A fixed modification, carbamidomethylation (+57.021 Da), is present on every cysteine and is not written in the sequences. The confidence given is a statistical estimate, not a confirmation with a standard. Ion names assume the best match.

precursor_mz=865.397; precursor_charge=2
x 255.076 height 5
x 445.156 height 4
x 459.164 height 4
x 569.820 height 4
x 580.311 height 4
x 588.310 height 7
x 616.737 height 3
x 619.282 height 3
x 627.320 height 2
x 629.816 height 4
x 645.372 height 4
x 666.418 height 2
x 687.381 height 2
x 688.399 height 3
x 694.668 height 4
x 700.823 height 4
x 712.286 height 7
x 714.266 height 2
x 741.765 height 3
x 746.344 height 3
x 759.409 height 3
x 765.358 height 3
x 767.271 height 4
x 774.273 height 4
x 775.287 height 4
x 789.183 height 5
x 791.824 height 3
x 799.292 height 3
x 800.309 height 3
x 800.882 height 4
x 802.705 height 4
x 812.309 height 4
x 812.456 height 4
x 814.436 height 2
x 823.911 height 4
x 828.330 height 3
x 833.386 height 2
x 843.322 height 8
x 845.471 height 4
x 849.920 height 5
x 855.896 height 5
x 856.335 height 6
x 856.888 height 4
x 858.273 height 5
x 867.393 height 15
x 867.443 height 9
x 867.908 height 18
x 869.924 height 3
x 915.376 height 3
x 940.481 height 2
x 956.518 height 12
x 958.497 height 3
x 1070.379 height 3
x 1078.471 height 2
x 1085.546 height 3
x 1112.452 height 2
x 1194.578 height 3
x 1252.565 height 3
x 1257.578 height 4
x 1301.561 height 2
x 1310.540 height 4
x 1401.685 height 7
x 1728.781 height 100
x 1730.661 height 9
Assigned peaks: 588.310 is y5 | 687.381 is y6 | 956.518 is y9 | 1085.546 is y10 | 700.823 is y13(2+) | 765.358 is y14(2+) | 800.882 is y15(2+) | 459.164 is b4 | 774.273 is b7 | 627.320 is y12-18(2+) | 856.888 is precursor-17(2+)
Interpretation: EAEEGEEPTAVIDANR, 90%
Formula: C70H112N20O31; Monoisotopic mass: 1728.7802 Da; Matched intensity: 13%; Bond coverage: 8 of 15

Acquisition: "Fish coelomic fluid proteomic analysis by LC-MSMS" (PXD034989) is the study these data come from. Sample conditions: organism: Oncorhynchus mykiss. Enzymatic digestion was performed using trypsin. Acquisition instrument: timsTOF Pro.